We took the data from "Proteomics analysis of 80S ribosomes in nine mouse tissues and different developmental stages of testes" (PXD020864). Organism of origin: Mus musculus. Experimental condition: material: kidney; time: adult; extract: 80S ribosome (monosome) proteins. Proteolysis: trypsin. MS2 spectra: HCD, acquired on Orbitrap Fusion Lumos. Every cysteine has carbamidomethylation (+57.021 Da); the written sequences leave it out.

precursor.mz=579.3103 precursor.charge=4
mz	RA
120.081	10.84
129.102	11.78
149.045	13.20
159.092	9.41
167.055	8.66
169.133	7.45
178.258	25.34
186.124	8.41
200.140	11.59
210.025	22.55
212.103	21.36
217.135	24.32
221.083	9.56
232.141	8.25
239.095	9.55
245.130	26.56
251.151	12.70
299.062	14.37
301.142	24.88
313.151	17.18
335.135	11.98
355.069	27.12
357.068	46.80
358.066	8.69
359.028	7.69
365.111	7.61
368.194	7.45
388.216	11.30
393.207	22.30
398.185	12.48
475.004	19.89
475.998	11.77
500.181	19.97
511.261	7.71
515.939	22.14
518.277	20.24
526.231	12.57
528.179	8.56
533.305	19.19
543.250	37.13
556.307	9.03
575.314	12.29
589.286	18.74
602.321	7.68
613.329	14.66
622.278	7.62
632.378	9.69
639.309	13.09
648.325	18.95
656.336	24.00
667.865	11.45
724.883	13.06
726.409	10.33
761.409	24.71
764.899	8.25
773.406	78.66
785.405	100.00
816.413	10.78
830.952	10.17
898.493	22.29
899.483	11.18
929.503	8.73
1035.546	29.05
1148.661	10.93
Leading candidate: [+43.0058]-GKENALLPNWLHLPVGYHGR
Match probability: 60%
Alternatives: GK[+43.0058]ENALLPNWLHLPVGYHGR (10%)
The site of the modification is ambiguous.
Neutral mass: 2313.212 Da
Ions assigned (first sequence): 232.141 (y2+) | 589.286 (y5+) | 785.405 (y7+) | 393.207 (y7++) | 898.493 (y8+) | 1035.546 (y9+) | 518.277 (y9++) | 667.865 (y11++) | 724.883 (y12++) | 773.406 (y13++) | 515.939 (y13+++) | 543.250 (b5+) | 656.336 (b6+) | 764.899 (y13-NH3++) | 212.103 (b2-NH3+) | 526.231 (b5-NH3+) | 639.309 (b6-NH3+) | 251.151 (int(LH)) | 398.185 (int(PNW)) | 648.325 (int(PNWLH)) | 761.409 (int(PNWLHL)) | 159.092 (W immonium)